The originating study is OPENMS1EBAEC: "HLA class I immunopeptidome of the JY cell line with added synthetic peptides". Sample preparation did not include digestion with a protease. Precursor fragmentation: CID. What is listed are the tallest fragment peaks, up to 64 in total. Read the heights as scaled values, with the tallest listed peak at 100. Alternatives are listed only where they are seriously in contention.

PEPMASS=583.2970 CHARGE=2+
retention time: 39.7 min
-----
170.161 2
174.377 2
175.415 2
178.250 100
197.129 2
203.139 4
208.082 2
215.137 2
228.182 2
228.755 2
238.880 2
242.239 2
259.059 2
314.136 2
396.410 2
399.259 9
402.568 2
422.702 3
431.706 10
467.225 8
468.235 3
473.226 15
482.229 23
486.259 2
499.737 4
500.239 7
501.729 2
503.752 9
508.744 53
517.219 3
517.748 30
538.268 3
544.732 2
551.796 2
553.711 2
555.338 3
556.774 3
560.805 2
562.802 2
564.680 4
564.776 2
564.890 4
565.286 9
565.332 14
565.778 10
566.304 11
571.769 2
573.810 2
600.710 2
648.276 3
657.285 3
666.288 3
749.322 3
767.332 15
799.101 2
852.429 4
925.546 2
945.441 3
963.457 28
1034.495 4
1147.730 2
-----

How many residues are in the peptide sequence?
Peptide length = 11 residues.

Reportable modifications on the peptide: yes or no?
None to report.

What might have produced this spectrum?
1. TPDTNHTPVAL (98%)

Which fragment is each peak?
197.129 -> PV internal; 203.139 -> y2; 314.136 -> b3; 399.259 -> y4; 473.226 -> b9-18(2+); 482.229 -> b9(2+); 508.744 -> b10-18(2+); 517.748 -> b10(2+); 648.276 -> b6-18; 666.288 -> b6; 749.322 -> b7-18; 767.332 -> b7; 945.441 -> b9-18; 963.457 -> b9; 1034.495 -> b10

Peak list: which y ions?
y2 and y4.

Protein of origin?
NF-kappa-B inhibitor beta (NFKBIB, Q15653), residues 169 to 179.

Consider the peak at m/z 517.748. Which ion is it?
The ion b10(2+) gives the peak at m/z 517.748; it corresponds to the first 10 residues (TPDTNHTPVA), charge 2+.